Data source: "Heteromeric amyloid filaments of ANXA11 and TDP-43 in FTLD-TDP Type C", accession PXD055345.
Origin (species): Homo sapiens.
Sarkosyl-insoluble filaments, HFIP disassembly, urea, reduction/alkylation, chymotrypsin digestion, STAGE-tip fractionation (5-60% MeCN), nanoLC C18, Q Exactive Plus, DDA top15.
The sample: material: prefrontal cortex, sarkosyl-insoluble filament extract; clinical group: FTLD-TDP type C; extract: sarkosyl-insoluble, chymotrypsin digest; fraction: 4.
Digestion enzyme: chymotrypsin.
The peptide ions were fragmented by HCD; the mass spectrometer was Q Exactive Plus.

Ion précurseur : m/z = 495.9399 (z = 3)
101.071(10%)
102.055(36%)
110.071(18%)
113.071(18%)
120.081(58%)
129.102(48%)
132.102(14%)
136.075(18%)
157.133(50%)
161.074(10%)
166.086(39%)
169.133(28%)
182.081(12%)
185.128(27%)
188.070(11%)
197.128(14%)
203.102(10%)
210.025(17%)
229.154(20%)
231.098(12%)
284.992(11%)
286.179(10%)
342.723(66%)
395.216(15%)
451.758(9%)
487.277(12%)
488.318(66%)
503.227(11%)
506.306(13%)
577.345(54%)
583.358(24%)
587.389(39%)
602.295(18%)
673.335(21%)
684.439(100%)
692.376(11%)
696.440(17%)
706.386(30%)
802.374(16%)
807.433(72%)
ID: GMDKAVAEPVSRLL
Certainty: 99%
Calculated mass: 1484.8021 Da
Precursor error: -2.8 ppm
Share of listed intensity explained: 39%
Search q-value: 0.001
From protein: Huntingtin (HTT, P42858)
Precursor neutral mass: 1484.798 Da
Order taken from the database: G1-A5, S11-L13
Ion assignments:
684.439 → y6
342.723 → y6++
488.318 → y4
587.389 → y5
102.055 → immonium E
706.386 → y13-NH3++
673.335 → b7
602.295 → b6
802.374 → b8
132.102 → y1
503.227 → b5
161.074 → a2